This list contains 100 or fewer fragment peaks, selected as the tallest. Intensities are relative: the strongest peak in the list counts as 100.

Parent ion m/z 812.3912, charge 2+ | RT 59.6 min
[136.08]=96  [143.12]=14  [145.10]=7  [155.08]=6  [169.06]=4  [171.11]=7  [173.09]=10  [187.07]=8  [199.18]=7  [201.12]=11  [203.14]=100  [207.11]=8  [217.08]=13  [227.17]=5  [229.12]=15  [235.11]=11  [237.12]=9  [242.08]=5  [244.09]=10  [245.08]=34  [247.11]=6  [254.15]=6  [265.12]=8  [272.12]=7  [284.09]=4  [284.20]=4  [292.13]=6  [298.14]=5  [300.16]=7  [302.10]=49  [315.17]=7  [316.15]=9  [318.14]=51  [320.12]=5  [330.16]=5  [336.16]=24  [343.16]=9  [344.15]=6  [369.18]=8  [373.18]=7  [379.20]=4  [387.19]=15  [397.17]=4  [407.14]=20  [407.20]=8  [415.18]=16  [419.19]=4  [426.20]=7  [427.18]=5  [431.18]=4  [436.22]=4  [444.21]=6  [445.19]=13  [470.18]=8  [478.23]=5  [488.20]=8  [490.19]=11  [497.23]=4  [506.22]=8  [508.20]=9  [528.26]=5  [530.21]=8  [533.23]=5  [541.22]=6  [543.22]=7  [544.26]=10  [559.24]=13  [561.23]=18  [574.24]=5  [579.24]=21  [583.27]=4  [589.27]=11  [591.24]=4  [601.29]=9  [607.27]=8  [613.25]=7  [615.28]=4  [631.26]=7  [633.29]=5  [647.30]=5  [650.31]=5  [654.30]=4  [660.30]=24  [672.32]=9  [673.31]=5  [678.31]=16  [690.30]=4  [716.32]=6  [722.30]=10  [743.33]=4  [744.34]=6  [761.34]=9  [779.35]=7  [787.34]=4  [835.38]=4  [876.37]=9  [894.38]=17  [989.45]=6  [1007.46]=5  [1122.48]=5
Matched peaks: 203.14: y2 | 173.09: b2 | 336.16: b3 | 579.24: b6 | 678.31: b7 | 779.35: b8 | 894.38: b9 | 155.08: b2-H2O | 318.14: b3-H2O | 561.23: b6-H2O | 660.30: b7-H2O | 761.34: b8-H2O | 876.37: b9-H2O | 989.45: b10-H2O | 145.10: a2 | 650.31: a7 | 143.12: int(GI-CO) | 169.06: int(EG-H2O) | 171.11: int(GI) | 187.07: int(EG) | 199.18: int(IL-CO) | 201.12: int(VT) | 207.11: int(YA-CO) | 217.08: int(TD) | 227.17: int(IL) | 229.12: int(DI) | 235.11: int(YA) | 237.12: int(TY-CO) | 244.09: int(AGD) | 245.08: int(DE) | 247.11: int(TY-H2O) | 265.12: int(TY) | 272.12: int(GDV) | 284.09: int(DEG-H2O) | 284.20: int(GIL) | 292.13: int(YAG) | 298.14: int(DVT-H2O) | 300.16: int(EGI) | 302.10: int(DEG) | 316.15: int(DVT) | 330.16: int(TDI) | 343.16: int(AGDV) | 415.18: int(IDEG) | 431.18: int(DVTD) | 445.19: int(TDID) | 136.08: immonium Y
Potential peptides:
1. ATYAGDVTDIDEGILA (confident, 99%)
Mods: none
Matched intensity: 67%
Cleavages seen: 7 of 15
Observed mass: 1622.768 Da
Cleavage: one end was not made by the enzyme
Order not fixed by the main ion series: A1-T2, A4-D6, I10-I14, L15-A16

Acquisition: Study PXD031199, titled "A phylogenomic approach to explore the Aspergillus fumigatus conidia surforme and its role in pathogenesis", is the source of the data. Recorded for this sample: material: conidial surface peptides (trypsin shaving); medium: potato dextrose agar. Protein digestion was performed with trypsin. Instrument used: Q Exactive HF.